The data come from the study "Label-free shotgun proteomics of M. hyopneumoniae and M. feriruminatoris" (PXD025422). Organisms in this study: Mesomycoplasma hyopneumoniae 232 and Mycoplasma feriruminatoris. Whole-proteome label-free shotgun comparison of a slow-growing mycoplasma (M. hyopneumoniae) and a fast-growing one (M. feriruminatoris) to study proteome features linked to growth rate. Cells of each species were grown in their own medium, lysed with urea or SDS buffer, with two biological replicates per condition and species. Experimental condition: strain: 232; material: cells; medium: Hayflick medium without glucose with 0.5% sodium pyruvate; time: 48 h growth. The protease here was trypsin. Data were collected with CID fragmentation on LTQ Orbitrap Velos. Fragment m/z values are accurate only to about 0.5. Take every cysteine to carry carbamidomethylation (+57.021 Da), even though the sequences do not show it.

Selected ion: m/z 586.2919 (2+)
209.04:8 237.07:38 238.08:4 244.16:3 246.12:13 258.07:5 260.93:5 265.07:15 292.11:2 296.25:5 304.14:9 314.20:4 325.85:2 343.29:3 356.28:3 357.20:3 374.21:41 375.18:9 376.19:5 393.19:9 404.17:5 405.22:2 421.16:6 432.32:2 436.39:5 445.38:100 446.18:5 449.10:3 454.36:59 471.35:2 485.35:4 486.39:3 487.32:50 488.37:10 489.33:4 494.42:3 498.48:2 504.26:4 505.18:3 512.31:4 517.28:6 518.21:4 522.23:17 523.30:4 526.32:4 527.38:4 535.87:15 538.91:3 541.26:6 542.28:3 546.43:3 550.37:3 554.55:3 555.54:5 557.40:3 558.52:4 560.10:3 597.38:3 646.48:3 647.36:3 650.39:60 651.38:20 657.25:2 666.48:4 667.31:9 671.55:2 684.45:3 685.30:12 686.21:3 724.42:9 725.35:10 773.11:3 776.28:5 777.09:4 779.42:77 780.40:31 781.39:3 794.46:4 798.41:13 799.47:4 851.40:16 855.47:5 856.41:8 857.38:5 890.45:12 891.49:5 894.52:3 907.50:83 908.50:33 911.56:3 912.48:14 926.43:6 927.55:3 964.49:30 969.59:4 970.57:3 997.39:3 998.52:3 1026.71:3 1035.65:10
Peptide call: TYQEYLQAR - high
Mods: none | Elemental formula: C52H78N14O17 | Calculated mass: 1170.5669 Da | Explained intensity: 60% | Cleavages seen: 8 of 8 | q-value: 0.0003 | Protein: Phosphate acetyltransferase (pta, Q600E9) | Taxon: Mesomycoplasma hyopneumoniae | Measured neutral mass: 1170.569 Da
Assignments: a2 = 237.07, y2 = 246.12, b2 = 265.07, y3-NH3 = 357.20, y3 = 374.21, b3 = 393.19, y7^2 = 454.36, y4 = 487.32, y4 13C = 488.37, b4-H2O = 504.26, b4 = 522.23, b4 13C = 523.30, y8^2 = 535.87, y5 = 650.39, y5 13C = 651.38, b5-H2O = 667.31, b5 = 685.30, b5 13C = 686.21, y6 = 779.42, y6 13C = 780.40, b6 = 798.41, b6 13C = 799.47, y7-NH3 = 890.45, y7-NH3 13C = 891.49, y7 = 907.50, y7 13C = 908.50, b7 = 926.43, b7 13C = 927.55, b8 = 997.39